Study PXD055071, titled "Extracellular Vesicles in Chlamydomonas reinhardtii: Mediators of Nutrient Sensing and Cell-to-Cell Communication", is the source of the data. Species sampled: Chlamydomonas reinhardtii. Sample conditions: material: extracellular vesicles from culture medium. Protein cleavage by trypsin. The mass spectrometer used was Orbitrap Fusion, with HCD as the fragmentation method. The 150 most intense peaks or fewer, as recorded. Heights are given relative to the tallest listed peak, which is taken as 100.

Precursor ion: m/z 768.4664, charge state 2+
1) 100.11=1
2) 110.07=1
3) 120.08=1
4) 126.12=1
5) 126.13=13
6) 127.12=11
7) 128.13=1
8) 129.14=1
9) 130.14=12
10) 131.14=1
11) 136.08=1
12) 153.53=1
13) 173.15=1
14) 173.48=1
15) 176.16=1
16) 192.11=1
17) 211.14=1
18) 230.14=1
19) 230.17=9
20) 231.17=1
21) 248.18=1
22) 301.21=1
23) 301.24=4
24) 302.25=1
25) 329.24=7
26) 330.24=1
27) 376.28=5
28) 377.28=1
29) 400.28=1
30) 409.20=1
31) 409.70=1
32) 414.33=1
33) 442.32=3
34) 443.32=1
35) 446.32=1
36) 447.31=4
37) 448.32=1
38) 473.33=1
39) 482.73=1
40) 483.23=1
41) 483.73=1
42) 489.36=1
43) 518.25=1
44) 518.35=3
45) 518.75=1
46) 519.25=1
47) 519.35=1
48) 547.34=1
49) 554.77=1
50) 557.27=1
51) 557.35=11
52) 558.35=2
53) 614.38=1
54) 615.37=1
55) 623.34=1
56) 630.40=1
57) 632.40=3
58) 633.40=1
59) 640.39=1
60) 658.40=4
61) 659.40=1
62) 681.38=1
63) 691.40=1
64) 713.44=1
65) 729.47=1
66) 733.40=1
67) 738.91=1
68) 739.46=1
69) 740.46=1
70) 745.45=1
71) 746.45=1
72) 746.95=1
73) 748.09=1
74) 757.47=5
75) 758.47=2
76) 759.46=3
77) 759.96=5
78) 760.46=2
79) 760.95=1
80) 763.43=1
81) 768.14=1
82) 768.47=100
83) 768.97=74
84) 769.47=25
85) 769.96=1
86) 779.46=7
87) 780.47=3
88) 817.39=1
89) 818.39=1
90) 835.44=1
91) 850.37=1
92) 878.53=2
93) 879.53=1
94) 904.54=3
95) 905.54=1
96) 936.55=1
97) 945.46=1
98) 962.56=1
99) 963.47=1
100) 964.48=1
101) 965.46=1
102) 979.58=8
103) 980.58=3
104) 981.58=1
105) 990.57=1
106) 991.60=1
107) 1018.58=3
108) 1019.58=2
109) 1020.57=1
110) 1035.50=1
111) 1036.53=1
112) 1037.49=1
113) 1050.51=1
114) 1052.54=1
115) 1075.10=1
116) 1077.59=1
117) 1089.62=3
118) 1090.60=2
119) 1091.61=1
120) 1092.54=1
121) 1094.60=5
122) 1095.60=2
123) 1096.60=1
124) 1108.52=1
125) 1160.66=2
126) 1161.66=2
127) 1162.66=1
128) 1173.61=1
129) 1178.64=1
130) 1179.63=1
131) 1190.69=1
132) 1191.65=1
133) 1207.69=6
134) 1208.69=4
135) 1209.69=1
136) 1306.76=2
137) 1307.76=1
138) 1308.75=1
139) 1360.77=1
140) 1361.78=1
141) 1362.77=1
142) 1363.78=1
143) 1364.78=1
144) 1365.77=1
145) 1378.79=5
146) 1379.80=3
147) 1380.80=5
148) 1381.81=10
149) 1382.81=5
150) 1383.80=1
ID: (tmt)-VIDTVFNAAK(tmt)
Confidence: high, 99%
Formula: C65[13C]8H120N14[15N]2O19 | Calculated monoisotopic mass: 1534.9125 Da | Intensity explained: 84% | Backbone bonds with an ion: 9 of 9 | From protein: Uncharacterized protein (CHLRE_16g680700v5, A8J3W1) | Location: 49-58
Fragment assignments:
mz,ion
120.08,immonium F
126.12,tag reporter
126.13,tag reporter
127.12,tag reporter
128.13,tag reporter
129.14,tag reporter
130.14,tag reporter
131.14,tag reporter
230.17,tag ion
231.17,tag ion M+1
301.24,a1
302.25,a1 M+1
329.24,b1
330.24,b1 M+1
376.28,y1
377.28,y1 M+1
414.33,a2
442.32,b2
443.32,b2 M+1
447.31,y2
448.32,y2 M+1
518.35,y3
519.35,y3 M+1
557.35,b3
558.35,b3 M+1
615.37,y4-NH3
630.40,a4
632.40,y4
633.40,y4 M+1
640.39,b4-H2O
658.40,b4
659.40,b4 M+1
729.47,a5
739.46,b5-H2O
757.47,b5
758.47,b5 M+1
759.46,precursor-H2O^2
759.96,precursor-NH3^2
760.46,precursor-NH3^2 M+1
768.47,precursor^2
768.97,precursor^2 M+1
769.47,precursor^2 M+2
779.46,y5
780.47,y5 M+1
878.53,y6
879.53,y6 M+1
904.54,b6
905.54,b6 M+1
962.56,y7-NH3
979.58,y7
980.58,y7 M+1
981.58,y7 M+2
1018.58,b7
1019.58,b7 M+1
1077.59,y8-NH3
1089.62,b8
1094.60,y8
1095.60,y8 M+1
1096.60,y8 M+2
1160.66,b9
1161.66,b9 M+1
1162.66,b9 M+2
1207.69,y9
1208.69,y9 M+1
1209.69,y9 M+2